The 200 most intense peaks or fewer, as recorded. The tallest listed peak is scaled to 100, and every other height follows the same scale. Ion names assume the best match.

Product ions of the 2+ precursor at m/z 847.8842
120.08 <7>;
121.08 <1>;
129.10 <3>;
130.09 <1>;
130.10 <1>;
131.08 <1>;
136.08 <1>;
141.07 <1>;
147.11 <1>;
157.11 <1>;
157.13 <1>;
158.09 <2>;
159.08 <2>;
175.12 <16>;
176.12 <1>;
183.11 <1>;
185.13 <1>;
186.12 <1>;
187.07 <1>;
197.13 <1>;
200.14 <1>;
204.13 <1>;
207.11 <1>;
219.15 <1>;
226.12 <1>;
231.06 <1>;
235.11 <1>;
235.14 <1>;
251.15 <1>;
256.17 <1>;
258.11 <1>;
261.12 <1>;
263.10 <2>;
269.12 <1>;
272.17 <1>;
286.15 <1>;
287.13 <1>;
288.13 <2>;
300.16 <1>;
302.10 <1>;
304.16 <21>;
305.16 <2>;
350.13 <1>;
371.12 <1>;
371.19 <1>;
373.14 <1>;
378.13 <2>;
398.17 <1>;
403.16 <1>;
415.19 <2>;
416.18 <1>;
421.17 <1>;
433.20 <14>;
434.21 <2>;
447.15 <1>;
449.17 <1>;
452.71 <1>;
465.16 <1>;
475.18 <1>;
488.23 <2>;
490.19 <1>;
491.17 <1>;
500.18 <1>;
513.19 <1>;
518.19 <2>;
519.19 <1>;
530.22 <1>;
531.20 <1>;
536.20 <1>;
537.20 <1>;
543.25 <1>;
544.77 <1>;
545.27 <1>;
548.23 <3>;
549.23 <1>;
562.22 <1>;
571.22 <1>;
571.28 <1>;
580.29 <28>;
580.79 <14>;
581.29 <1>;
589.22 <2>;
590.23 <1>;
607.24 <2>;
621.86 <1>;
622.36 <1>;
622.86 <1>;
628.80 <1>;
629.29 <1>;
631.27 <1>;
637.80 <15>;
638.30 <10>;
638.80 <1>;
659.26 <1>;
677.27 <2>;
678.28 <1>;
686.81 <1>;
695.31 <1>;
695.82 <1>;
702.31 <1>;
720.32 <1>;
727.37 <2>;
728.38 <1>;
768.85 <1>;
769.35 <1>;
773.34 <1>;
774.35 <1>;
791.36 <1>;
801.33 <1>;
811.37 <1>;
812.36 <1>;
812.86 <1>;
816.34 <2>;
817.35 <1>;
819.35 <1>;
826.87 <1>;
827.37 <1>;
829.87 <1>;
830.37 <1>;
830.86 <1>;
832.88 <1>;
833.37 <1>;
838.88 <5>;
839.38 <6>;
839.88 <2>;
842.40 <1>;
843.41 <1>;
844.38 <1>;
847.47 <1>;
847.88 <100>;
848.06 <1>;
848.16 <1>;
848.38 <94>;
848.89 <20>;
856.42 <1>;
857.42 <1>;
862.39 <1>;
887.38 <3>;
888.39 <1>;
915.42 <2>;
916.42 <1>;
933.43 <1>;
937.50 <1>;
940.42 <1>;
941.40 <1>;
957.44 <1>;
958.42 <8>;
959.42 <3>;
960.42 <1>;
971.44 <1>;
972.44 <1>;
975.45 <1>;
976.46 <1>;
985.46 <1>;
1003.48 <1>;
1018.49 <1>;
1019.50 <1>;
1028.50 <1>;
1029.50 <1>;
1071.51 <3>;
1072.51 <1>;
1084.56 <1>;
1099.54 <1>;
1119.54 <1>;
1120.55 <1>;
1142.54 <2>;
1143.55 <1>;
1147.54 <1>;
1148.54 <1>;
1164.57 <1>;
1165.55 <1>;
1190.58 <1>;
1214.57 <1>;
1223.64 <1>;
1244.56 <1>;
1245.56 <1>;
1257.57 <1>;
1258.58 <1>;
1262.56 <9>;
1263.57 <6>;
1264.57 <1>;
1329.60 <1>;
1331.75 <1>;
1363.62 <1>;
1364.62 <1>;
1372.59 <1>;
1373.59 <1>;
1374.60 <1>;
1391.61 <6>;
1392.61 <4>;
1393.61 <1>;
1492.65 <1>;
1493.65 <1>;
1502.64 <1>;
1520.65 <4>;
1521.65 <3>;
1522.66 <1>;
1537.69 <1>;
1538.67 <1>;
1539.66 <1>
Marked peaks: 175.12 is y1 | 304.16 is y2 | 433.20 is y3 | 548.23 is y4 | 677.27 is y5 | 833.37 is y6 | 452.71 is y7^2 | 975.45 is y8 | 488.23 is y8^2 | 544.77 is y9^2 | 580.29 is y10^2 | 637.80 is y11^2 | 695.31 is y12^2 | 768.85 is y13^2 | 812.36 is y14^2 | 159.08 is b2 | 421.17 is b4 | 536.20 is b5 | 607.24 is b6 | 720.32 is b7 | 791.36 is b8 | 862.39 is b9 | 1018.49 is b10 | 1147.54 is b11 | 1262.56 is b12 | 1391.61 is b13 | 1520.65 is b14 | 157.11 is y1-18 | 158.09 is y1-17 | 286.15 is y2-18 | 287.13 is y2-17 | 415.19 is y3-18 | 416.18 is y3-17 | 530.22 is y4-18 | 531.20 is y4-17 | 659.26 is y5-18 | 816.34 is y6-17 | 887.38 is y7-17 | 957.44 is y8-18 | 958.42 is y8-17 | 1071.51 is y9-17 | 1142.54 is y10-17 | 571.28 is y10-18^2 | 1257.57 is y11-17 | 628.80 is y11-18^2 | 629.29 is y11-17^2 | 1372.59 is y12-17 | 686.81 is y12-17^2 | 141.07 is b2-18 | 288.13 is b3-18 | 403.16 is b4-18 | 518.19 is b5-18 | 589.22 is b6-18 | 702.31 is b7-18 | 773.34 is b8-18 | 844.38 is b9-18 | 1244.56 is b12-18 | 1502.64 is b14-18 | 131.08 is a2 | 1119.54 is a11 | 1363.62 is a13 | 1492.65 is a14 | 838.88 is parent-18^2 | 847.88 is parent^2 | 157.13 is int. AI-28 | 185.13 is int. AI | 187.07 is int. DA | 207.11 is int. SF-28 | 231.06 is int. DD | 235.11 is int. SF | 256.17 is int. AIA | 263.10 is int. FD | 300.16 is int. DAI | 302.10 is int. DDA | 350.13 is int. SFD | 371.19 is int. DAIA | 378.13 is int. FDD | 449.17 is int. FDDA | 465.16 is int. SFDD | 120.08 is imm. F | 121.08 is imm. F iso1 | 176.12 is y1 iso1 | 305.16 is y2 iso1 | 434.21 is y3 iso1 | 519.19 is b5-18 iso1 | 537.20 is b5 iso1 | 545.27 is y9^2 iso1 | 549.23 is y4 iso1 | 580.79 is y10^2 iso1 | 581.29 is y10^2 iso2 | 590.23 is b6-18 iso1 | 638.30 is y11^2 iso1 | 638.80 is y11^2 iso2 | 678.28 is y5 iso1 | 695.82 is y12^2 iso1 | 769.35 is y13^2 iso1 | 774.35 is b8-18 iso1 | 812.86 is y14^2 iso1 | 817.35 is y6-17 iso1 | 839.38 is parent-18^2 iso1 | 839.88 is parent-18^2 iso2 | 848.38 is parent^2 iso1 | 848.89 is parent^2 iso2 | 888.39 is y7-17 iso1 | 959.42 is y8-17 iso1 | 960.42 is y8-17 iso2 | 1019.50 is b10 iso1 | 1072.51 is y9-17 iso1 | 1120.55 is a11 iso1 | 1143.55 is y10-17 iso1 | 1148.54 is b11 iso1 | 1245.56 is b12-18 iso1 | 1258.58 is y11-17 iso1 | 1263.57 is b12 iso1 | 1264.57 is b12 iso2 | 1364.62 is a13 iso1 | 1373.59 is y12-17 iso1 | 1374.60 is y12-17 iso2 | 1392.61 is b13 iso1 | 1393.61 is b13 iso2 | 1493.65 is a14 iso1 | 1521.65 is b14 iso1 | 1522.66 is b14 iso2
Suggested sequence: ASFDDAIAAREDEER (prob. 0.99)
Mods: none
Monoisotopic mass: 1693.7544 Da
Intensity explained: 91%
Backbone bonds with an ion: 14 of 14
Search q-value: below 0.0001
Protein: Protein HflK (hflK, B6EMQ5)
Organism: Aliivibrio salmonicida
Measured neutral mass: 1693.754 Da
Order taken from the database: none

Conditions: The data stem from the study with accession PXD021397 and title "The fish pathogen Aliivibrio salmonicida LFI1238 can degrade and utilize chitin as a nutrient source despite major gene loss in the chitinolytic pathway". Source species: Aliivibrio salmonicida LFI1238. Sample details: strain: LFI1238; medium: minimal medium with 1% beta-chitin as sole carbon source; time: mid-exponential phase. Proteolysis was carried out with trypsin. The instrument was Q Exactive, and the fragmentation method was HCD.